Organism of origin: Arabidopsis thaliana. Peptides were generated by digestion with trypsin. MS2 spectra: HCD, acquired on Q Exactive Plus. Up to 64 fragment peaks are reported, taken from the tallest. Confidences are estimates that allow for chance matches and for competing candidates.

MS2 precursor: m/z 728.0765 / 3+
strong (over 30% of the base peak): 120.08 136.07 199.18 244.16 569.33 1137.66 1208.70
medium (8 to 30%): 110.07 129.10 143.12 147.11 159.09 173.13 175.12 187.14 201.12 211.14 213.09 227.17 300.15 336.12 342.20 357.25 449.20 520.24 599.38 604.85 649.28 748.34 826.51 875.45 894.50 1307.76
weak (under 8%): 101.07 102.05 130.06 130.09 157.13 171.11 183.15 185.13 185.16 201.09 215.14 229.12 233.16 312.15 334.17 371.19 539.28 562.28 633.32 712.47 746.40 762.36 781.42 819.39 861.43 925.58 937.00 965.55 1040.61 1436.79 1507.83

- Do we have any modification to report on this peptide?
  Yes, list a diglycine remnant of ubiquitin on K16.

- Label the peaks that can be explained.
  imm. E 102.05 | y1-H2O 129.10 | y1-NH3 130.09 | imm. Y 136.07 | internal VA-CO 143.12 | y1 147.11 | internal LA-CO 157.13 | internal VA 171.11 | internal LP-CO 183.15 | internal LA 185.13 | a2 199.18 | internal AE 201.09 | internal ID-CO 201.12 | internal LP 211.14 | internal PD 213.09 | b2 227.17 | internal ID 229.12 | y2 244.16 | internal AEV 300.15 | internal PDV 312.15 | internal GYL 334.17 | internal DGY 336.12 | b3 342.20 | y3 357.25 | internal AEVA 371.19 | internal IDGY 449.20 | internal PDVNL 539.28 | b5 562.28 | y9^2 569.33 | y4 599.38 | y10^2 604.85 | y5 712.47 | b7 746.40 | y6 826.51 | b8 875.45 | y7 925.58 | y8 1040.61 | y9 1137.66 | y10 1208.70 | y11 1307.76 | y12 1436.79 | y13 1507.83

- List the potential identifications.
  LIDGYLAEVAPDVNLK[GG]LPK (confidence 0.99)

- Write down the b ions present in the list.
  b2, b3, b5, b7 and b8.

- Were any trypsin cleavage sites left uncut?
  The peptide contains none.

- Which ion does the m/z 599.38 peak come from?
  m/z 599.38, ion y4, the last 4 residues (KLPK), charge 1+.